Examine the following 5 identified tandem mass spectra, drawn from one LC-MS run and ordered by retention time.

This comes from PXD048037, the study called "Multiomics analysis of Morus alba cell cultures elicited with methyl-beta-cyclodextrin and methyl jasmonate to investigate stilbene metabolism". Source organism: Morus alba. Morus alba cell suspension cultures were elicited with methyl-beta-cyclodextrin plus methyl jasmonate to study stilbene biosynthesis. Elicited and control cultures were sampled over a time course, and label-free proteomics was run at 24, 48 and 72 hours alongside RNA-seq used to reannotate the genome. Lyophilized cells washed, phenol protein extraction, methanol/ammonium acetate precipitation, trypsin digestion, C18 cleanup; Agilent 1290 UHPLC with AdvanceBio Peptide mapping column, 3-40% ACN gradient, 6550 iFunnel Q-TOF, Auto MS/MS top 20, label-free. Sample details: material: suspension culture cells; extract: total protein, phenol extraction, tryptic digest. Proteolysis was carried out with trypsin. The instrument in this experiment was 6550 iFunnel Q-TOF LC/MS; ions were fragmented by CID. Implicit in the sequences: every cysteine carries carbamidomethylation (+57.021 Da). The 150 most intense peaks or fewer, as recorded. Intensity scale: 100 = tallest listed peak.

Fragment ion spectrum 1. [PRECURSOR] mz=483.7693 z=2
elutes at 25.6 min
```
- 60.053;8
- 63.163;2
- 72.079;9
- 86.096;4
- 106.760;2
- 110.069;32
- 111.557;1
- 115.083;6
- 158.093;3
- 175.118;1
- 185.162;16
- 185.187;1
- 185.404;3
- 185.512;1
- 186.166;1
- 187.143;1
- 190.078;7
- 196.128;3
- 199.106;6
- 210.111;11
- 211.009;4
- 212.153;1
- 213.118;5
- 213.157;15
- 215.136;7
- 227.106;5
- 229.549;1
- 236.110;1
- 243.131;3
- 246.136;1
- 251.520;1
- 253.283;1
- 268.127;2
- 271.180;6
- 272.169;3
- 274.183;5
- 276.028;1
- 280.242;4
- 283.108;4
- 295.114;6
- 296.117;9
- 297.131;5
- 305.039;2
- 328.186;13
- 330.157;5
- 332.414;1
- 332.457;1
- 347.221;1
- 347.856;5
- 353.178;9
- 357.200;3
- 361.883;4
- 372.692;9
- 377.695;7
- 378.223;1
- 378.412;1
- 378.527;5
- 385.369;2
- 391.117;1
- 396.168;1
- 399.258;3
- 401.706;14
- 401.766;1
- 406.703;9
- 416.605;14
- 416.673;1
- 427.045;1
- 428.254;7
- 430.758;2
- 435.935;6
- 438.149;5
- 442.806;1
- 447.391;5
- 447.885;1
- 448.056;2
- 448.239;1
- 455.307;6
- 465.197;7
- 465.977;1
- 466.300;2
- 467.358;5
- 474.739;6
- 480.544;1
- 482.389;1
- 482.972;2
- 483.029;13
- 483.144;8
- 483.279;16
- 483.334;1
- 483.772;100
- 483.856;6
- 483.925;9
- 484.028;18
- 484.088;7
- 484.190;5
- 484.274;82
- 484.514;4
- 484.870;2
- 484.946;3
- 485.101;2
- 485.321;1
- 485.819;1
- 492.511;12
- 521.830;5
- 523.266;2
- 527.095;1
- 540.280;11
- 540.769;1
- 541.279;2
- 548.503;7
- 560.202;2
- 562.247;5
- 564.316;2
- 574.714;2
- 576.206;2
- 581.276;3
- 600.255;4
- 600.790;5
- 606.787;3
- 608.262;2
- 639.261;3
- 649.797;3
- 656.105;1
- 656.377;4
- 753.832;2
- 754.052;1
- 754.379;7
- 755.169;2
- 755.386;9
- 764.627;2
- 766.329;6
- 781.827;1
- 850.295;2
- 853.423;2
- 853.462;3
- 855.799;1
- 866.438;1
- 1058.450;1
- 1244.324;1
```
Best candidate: LVDVHEVR [fairly high]
Cleavages seen: 7 of 7
Protein: Acetolactate synthase small subunit (L484_020364, W9RQN9)
Location: 301-308
Observed mass: 965.524 Da
Peaks accounted for:
175.118 y(1) +R
274.183 y(2) +V
540.280 y(4) +HE
754.379 y(6) +DV
377.695 y(6)++
853.462 y(7) +V
213.157 b(2) +LV
328.186 b(3) +D
564.316 b(5) +VH
158.093 y(1)-NH3
523.266 y(4)-NH3
185.162 a(2)
483.772 parent++
72.079 immonium V
86.096 immonium L/I
110.069 immonium H
541.279 y(4) isotope

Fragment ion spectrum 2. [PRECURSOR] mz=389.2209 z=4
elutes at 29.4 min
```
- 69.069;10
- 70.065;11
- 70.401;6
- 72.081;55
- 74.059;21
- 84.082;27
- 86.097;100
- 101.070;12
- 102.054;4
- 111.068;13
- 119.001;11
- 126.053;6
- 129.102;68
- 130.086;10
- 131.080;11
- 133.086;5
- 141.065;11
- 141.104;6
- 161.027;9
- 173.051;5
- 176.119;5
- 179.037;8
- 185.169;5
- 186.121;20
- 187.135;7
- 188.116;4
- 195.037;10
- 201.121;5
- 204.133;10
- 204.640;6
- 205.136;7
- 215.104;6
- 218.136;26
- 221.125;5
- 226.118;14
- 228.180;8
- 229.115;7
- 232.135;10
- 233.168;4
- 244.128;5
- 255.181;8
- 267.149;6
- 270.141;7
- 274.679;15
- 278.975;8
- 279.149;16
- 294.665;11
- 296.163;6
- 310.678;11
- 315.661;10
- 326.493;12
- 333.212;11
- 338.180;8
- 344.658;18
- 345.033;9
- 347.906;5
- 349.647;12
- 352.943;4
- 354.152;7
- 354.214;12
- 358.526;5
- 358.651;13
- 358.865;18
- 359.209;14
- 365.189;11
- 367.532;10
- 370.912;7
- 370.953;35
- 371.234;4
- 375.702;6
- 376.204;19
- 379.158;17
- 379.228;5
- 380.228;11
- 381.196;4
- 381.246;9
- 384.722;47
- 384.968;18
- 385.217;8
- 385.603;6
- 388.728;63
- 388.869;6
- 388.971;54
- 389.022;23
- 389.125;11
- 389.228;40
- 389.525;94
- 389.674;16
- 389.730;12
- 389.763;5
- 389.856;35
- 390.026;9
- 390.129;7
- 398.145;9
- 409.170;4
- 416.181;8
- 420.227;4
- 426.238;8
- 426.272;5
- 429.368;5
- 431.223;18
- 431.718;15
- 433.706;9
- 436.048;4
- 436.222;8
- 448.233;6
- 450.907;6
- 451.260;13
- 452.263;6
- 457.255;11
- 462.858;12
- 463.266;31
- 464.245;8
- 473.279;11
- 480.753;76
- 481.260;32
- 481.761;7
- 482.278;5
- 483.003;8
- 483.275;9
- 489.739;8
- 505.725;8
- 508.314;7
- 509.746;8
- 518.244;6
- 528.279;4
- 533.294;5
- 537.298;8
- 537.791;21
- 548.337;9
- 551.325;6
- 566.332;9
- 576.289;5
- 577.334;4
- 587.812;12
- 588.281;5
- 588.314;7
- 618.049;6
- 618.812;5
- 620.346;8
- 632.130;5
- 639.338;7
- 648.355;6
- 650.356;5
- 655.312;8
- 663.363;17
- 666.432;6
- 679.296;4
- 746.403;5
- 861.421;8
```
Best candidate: GKPPTIVDKDEGLGK [high]
Cleavages seen: 8 of 14
Observed mass: 1552.854 Da
Peaks accounted for:
74.059 y(1)++ +K
204.133 y(2) +G
746.403 y(7)
861.421 y(8) +D
431.223 y(8)++
480.753 y(9)++ +V
537.298 y(10)++ +I
358.526 y(10)+++
587.812 y(11)++ +T
186.121 b(2) +GK
380.228 b(4) +PP
450.907 b(13)+++
129.102 y(1)-H2O
130.086 y(1)-NH3
365.189 y(7)-NH3++
528.279 y(10)-H2O++
133.086 b(3)-H2O++
463.266 b(5)-H2O
464.245 b(5)-NH3
232.135 b(5)-H2O++
577.334 b(6)-NH3
255.181 a(3)
384.722 parent-H2O++++
384.968 parent-NH3++++
70.065 immonium P
72.081 immonium V
86.097 immonium L/I
102.054 immonium E
385.217 parent-NH3++++ isotope
588.314 y(11)++ isotope

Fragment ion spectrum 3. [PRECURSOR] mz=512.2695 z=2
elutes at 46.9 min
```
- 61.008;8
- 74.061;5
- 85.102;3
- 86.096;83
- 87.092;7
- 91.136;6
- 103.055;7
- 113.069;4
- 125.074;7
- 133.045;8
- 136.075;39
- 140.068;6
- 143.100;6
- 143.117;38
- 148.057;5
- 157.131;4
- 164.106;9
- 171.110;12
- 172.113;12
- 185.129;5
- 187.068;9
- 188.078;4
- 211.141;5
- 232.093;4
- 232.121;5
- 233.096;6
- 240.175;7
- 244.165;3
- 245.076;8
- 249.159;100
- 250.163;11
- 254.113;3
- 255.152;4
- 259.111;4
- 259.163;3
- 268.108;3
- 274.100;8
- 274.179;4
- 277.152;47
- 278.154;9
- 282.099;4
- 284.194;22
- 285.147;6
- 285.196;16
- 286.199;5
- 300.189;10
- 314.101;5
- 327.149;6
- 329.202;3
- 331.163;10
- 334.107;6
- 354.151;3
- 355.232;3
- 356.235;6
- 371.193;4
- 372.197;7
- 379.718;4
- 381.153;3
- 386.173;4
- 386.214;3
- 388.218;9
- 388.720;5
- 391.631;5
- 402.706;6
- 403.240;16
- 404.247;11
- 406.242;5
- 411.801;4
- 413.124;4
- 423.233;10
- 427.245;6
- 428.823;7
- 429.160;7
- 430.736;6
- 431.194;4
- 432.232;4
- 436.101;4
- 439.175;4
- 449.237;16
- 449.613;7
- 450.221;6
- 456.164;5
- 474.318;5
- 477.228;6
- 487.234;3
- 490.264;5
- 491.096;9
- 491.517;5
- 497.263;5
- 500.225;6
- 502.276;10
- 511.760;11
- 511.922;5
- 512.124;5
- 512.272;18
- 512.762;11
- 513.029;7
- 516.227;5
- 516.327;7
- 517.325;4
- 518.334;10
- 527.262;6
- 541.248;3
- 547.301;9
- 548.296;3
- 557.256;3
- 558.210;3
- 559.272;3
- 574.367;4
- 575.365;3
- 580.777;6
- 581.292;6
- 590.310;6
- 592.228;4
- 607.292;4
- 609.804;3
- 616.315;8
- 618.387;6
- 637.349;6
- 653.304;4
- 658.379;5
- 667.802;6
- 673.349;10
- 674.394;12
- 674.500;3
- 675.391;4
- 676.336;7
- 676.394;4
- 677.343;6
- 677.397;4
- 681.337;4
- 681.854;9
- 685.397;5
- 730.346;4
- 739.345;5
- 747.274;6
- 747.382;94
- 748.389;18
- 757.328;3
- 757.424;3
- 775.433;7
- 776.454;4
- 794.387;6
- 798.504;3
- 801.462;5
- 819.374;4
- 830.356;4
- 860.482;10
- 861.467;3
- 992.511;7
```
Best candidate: YIAEICVR [fairly high]
Cleavages seen: 5 of 7
Observed mass: 1022.524 Da
Peaks accounted for:
547.301 y(4)
676.336 y(5) +E
747.382 y(6) +A
860.482 y(7) +I
430.736 y(7)++
277.152 b(2) +YI
477.228 b(4) +AE
590.310 b(5) +I
730.346 y(6)-NH3
249.159 a(2)
449.237 a(4)
86.096 immonium L/I
136.075 immonium Y
250.163 a(2) isotope
278.154 b(2) isotope
677.343 y(5) isotope
748.389 y(6) isotope

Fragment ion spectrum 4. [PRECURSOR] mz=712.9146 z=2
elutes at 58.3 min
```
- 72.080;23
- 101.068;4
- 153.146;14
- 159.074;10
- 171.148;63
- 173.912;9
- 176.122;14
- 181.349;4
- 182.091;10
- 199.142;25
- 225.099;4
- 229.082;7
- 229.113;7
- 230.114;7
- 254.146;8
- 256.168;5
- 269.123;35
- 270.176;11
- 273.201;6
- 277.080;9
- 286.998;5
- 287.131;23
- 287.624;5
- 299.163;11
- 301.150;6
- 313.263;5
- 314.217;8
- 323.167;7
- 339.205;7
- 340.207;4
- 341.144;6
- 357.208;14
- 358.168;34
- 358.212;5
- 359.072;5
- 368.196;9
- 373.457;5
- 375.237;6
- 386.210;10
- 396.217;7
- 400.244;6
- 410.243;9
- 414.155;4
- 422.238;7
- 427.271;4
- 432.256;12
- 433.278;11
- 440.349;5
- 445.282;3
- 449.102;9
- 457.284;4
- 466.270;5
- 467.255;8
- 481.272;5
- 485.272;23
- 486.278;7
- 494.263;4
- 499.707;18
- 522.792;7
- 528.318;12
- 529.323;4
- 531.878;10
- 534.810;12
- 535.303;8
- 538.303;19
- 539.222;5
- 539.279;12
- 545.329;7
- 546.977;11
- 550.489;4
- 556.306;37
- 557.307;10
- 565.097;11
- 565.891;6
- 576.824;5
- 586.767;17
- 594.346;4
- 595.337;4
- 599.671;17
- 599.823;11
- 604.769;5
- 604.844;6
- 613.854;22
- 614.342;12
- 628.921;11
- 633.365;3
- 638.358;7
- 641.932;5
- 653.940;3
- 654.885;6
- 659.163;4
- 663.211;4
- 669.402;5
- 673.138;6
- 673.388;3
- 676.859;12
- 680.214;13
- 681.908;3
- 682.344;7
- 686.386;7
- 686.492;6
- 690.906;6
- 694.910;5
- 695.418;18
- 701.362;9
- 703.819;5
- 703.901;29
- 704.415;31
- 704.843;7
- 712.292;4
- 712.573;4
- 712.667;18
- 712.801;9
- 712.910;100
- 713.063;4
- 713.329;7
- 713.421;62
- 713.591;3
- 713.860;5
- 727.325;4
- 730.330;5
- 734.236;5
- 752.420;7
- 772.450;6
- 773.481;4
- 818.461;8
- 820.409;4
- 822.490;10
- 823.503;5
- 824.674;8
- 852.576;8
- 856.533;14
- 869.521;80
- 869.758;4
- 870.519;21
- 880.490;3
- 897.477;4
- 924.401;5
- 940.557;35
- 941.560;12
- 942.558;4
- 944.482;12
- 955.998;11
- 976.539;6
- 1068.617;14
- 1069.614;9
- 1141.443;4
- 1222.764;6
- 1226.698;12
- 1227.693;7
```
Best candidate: VVGTQAPVQLGSLR [high]
Cleavages seen: 9 of 13
Observed mass: 1423.815 Da
Peaks accounted for:
375.237 y(3) +SLR
432.256 y(4) +G
673.388 y(6) +QL
869.521 y(8) +PV
940.557 y(9) +A
1068.617 y(10) +Q
534.810 y(10)++
1226.698 y(12) +GT
613.854 y(12)++
199.142 b(2) +VV
256.168 b(3) +G
357.208 b(4) +T
485.272 b(5) +Q
556.306 b(6) +A
752.420 b(8) +PV
880.490 b(9) +Q
528.318 y(5)-NH3
576.824 y(11)-NH3++
604.844 y(12)-H2O++
339.205 b(4)-H2O
467.255 b(5)-H2O
538.303 b(6)-H2O
539.279 b(6)-NH3
976.539 b(10)-NH3
171.148 a(2)
703.901 parent-H2O++
712.910 parent++
230.114 internal-TQ
301.150 internal-TQA
72.080 immonium V
358.212 b(4) isotope
486.278 b(5) isotope
529.323 y(5)-NH3 isotope
557.307 b(6) isotope
870.519 y(8) isotope
941.560 y(9) isotope
942.558 y(9) 2nd isotope
1069.614 y(10) isotope
1227.693 y(12) isotope

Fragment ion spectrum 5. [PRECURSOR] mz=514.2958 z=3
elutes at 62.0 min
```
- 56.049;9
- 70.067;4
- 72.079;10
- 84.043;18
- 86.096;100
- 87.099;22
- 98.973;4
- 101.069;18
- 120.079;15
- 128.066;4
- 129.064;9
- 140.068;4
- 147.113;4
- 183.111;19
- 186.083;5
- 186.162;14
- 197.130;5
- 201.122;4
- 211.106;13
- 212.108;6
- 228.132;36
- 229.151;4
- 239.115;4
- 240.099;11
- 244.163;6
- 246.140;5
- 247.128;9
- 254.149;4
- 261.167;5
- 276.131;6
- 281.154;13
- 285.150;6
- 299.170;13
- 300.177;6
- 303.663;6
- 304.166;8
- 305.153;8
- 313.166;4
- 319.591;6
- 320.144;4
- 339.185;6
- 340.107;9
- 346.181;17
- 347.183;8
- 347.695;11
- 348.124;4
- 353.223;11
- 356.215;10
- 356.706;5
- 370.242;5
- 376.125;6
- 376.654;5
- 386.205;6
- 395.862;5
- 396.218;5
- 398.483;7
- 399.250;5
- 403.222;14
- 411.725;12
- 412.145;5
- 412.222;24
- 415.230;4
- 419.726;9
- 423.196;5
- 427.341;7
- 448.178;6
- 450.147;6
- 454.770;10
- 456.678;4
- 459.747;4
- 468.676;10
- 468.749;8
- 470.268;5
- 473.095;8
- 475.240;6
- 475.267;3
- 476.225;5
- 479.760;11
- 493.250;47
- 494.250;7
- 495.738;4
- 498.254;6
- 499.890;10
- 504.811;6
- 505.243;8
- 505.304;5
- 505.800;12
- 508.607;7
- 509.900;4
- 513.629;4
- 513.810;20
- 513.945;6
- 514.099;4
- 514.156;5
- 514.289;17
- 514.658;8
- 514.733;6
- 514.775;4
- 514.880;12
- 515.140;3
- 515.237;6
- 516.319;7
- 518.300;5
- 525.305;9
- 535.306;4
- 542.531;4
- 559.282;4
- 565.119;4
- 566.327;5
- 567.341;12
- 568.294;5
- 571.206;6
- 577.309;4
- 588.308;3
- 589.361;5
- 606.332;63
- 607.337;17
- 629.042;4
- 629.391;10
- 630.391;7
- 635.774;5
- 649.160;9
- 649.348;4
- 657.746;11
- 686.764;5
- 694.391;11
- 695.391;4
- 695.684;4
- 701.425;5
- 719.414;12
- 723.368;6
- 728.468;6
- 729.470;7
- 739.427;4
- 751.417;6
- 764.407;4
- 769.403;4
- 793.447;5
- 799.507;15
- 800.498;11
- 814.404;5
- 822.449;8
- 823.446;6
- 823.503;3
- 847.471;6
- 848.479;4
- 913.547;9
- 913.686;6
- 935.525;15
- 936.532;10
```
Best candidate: VPLQQQQLLFNGR [fairly high]
Cleavages seen: 7 of 12
Protein: DNA damage-inducible protein 1 (L484_023749, W9RCT4)
Location: 36-48
Observed mass: 1539.866 Da
Peaks accounted for:
346.181 y(3) +NGR
493.250 y(4) +F
247.128 y(4)++
606.332 y(5) +L
719.414 y(6) +L
847.471 y(7) +Q
197.130 b(2) +VP
566.327 b(5) +LQQ
694.391 b(6) +Q
822.449 b(7) +Q
935.525 b(8) +L
475.240 y(4)-H2O
476.225 y(4)-NH3
479.760 y(8)-NH3++
508.607 parent-NH3+++
514.289 parent+++
70.067 immonium P
72.079 immonium V
84.043 immonium Q-NH3
86.096 immonium L/I
101.069 immonium Q
120.079 immonium F
87.099 immonium L/I isotope
347.183 y(3) isotope
494.250 y(4) isotope
607.337 y(5) isotope
695.391 b(6) isotope
823.446 b(7) isotope
848.479 y(7) isotope
936.532 b(8) isotope